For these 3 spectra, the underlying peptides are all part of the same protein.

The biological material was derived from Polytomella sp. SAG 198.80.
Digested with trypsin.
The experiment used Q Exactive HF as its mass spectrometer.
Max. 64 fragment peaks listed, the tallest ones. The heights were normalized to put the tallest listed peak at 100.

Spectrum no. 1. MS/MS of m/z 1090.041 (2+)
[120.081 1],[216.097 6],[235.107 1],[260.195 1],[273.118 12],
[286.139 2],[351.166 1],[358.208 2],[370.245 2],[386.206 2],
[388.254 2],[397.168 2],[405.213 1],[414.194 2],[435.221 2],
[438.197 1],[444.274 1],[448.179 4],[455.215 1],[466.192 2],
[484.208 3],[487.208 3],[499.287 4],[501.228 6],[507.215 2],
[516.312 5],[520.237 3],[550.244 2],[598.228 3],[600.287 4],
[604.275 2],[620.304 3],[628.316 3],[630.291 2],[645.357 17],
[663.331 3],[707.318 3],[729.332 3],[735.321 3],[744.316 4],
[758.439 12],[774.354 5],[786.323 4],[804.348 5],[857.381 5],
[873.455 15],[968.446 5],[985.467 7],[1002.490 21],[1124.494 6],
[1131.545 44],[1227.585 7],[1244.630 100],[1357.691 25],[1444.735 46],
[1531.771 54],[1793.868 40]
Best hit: SQGLDFSSILEEDIEQQLK [very strong]
Annotated peaks:
260.195,y2
388.254,y3
516.312,y4
645.357,y5
758.439,y6
873.455,y7
1002.490,y8
1131.545,y9
1244.630,y10
1444.735,y12
1531.771,y13
1793.868,y15
216.097,b2
273.118,b3
386.206,b4
501.228,b5
735.321,b7
370.245,y3-H2O
499.287,y4-NH3
628.316,y5-NH3
985.467,y8-NH3
1227.585,y10-NH3
484.208,b5-NH3
630.291,b6-H2O
804.348,b8-H2O
358.208,a4
235.107,internal-FS
286.139,internal-GLD
414.194,internal-QGLD
435.221,internal-FSSI
120.081,imm. F

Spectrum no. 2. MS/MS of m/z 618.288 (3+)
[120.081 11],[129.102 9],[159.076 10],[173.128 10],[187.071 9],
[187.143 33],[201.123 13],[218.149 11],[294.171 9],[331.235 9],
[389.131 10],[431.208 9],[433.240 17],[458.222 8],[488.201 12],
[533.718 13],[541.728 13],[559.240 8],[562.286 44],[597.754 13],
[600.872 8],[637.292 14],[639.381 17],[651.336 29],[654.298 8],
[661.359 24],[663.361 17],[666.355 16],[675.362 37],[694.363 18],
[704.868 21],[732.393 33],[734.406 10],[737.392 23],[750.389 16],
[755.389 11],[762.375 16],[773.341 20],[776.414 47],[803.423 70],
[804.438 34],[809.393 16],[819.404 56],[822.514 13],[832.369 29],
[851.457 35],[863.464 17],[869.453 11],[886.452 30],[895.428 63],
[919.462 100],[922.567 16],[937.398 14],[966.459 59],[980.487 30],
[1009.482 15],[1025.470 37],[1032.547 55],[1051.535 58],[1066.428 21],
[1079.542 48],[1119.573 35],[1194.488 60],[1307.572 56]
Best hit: DASDVAQDFQTLESAQK [very strong]
Annotated peaks:
433.240,y4
562.286,y5
675.362,y6
776.414,y7
1051.535,y9
187.071,b2
389.131,b4
488.201,b5
559.240,b6
129.102,y1-H2O
886.452,y8-H2O
159.076,a2
120.081,imm. F

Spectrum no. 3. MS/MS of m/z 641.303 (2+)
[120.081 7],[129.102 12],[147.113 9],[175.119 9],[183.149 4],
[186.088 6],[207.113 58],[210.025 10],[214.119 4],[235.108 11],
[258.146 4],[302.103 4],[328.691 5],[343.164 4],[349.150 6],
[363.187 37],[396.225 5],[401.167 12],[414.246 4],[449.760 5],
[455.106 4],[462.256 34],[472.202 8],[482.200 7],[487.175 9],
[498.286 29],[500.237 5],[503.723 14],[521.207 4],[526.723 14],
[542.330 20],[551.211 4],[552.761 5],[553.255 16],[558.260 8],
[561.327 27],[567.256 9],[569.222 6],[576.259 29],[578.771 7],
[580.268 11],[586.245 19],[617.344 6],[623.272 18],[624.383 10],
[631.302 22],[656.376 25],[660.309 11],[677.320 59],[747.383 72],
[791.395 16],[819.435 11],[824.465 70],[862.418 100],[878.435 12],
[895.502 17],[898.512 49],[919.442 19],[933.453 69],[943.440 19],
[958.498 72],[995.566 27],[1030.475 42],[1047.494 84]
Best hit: SFNADADVVSEK [very strong]
Annotated peaks:
147.113,y1
363.187,y3
462.256,y4
561.327,y5
747.383,y7
862.418,y8
933.453,y9
1047.494,y10
235.108,b2
349.150,b3
129.102,y1-H2O
258.146,y2-H2O
1030.475,y10-NH3
207.113,a2
186.088,internal-NA
401.167,internal-DADV
120.081,imm. F

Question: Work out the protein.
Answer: Nop domain-containing protein (PPAR00522_LOCUS10683, A0A7S0YG14, Polytomella parva).

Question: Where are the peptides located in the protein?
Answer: DASDVAQDFQTLESAQK (23-39), SQGLDFSSILEEDIEQQLK (214-232), SFNADADVVSEK (426-437).

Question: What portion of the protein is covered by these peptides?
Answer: Residues covered: 48; residues in the protein: 446; coverage: 11%.